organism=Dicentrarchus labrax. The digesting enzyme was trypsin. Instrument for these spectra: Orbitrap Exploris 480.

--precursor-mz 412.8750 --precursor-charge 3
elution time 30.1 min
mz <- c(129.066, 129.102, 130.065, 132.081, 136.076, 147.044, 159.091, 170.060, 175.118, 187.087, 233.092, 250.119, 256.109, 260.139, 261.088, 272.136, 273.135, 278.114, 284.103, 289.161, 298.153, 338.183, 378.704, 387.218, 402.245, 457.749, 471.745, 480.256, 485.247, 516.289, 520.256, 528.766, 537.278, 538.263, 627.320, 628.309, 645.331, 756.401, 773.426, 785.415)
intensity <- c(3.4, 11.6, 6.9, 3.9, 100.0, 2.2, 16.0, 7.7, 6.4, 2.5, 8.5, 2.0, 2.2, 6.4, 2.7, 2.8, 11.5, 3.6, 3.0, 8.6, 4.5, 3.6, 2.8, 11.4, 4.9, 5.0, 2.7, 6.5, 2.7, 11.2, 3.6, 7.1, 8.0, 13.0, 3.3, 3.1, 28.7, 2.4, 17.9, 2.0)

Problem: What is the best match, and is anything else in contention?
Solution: YNWKENLNR (confidence 99%)

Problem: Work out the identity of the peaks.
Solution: 136.076 -> Imm-Y, 159.091 -> Imm-W, 175.118 -> y1, 250.119 -> a2, 261.088 -> b2-17, 272.136 -> y2-17, 278.114 -> b2, 289.161 -> y2, 378.704 -> y6-17^2, 387.218 -> y6^2, 402.245 -> y3, 471.745 -> y7-17^2, 480.256 -> y7^2, 516.289 -> y4, 528.766 -> y8-17^2, 537.278 -> y8^2, 627.320 -> y5-18, 628.309 -> y5-17, 645.331 -> y5, 756.401 -> y6-17, 773.426 -> y6

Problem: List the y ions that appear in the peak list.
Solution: y1, y2, y3, y4, y5, y6, y7 and y8.